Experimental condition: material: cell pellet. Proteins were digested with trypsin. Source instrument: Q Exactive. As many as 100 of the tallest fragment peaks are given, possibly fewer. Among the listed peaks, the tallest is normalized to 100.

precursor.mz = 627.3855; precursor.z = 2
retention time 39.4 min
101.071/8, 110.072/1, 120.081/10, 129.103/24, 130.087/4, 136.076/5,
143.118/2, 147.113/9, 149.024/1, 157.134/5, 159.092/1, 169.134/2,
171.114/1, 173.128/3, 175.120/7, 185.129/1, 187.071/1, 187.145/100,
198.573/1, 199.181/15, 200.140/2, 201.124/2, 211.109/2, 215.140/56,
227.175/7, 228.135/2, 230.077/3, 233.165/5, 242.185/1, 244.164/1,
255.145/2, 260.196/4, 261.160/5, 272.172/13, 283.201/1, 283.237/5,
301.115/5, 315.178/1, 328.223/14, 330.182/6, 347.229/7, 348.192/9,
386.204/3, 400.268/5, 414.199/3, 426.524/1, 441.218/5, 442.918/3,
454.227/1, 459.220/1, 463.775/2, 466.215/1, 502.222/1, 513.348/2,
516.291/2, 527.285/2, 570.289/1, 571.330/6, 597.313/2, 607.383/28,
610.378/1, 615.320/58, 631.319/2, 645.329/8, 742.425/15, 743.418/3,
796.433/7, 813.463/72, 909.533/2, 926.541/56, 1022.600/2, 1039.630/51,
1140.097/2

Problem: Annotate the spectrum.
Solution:
175.120,y1
272.172,y2
400.268,y3
513.348,y4
742.425,y6
813.463,y7
926.541,y8
463.775,y8(2+)
1039.630,y9
215.140,b2
328.223,b3
255.145,y2-NH3
796.433,y7-NH3
1022.600,y9-NH3
187.145,a2
157.134,internal IA-CO
185.129,internal IA
187.071,internal AD
199.181,internal II-CO
200.140,internal NL-CO
227.175,internal II
228.135,internal NL
230.077,internal DN
242.185,internal LK
301.115,internal ADN
414.199,internal IADN

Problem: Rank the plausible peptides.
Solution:
1) TIIIADNLKPR, high

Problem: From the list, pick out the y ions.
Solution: y1, y2, y3, y4, y6, y7, y8 and y9.

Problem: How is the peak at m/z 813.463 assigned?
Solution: Ion: y7. m/z: 813.463. Corresponds to the last 7 residues (ADNLKPR), charge 1+.

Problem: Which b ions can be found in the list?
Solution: b2 and b3.